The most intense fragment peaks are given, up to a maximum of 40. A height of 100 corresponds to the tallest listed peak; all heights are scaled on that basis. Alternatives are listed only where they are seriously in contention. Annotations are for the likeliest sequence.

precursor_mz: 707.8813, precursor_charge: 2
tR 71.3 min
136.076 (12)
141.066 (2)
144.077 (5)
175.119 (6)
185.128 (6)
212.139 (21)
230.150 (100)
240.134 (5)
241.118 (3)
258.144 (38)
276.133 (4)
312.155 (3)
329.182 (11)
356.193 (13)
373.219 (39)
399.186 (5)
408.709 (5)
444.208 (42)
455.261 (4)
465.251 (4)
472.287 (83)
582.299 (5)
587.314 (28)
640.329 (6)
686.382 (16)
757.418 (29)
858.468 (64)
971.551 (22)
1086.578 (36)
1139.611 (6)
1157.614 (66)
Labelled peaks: y1+ +R = 175.119, y3+ +PT = 373.219, y4+ +V = 472.287, y5+ +D = 587.314, y6+ +V = 686.382, y7+ +A = 757.418, y8+ +T = 858.468, y9+ +L = 971.551, y10+ +D = 1086.578, y11+ +A = 1157.614, b2+ +(cam)-SL = 258.144, b3+ +A = 329.182, b4+ +D = 444.208, y3-NH3+ = 356.193, y4-NH3+ = 455.261, b2-H2O+ = 240.134, b6-H2O+ = 640.329, a2+ = 230.150, internal LA = 185.128, internal DVP = 312.155
Peptide: (cam)-SLADLTAVDVPTR
Posterior probability: 0.70
Alternatives: none close
Precursor neutral mass: 1413.748 Da

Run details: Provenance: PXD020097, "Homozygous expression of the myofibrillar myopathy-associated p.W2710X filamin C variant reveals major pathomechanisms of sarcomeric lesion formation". The sample material stems from Mus musculus. The sample: material: soleus muscle fiber sarcoplasm, laser-microdissected; extract: tryptic digest. Peptides were produced with trypsin as the protease. Instrument = Q Exactive.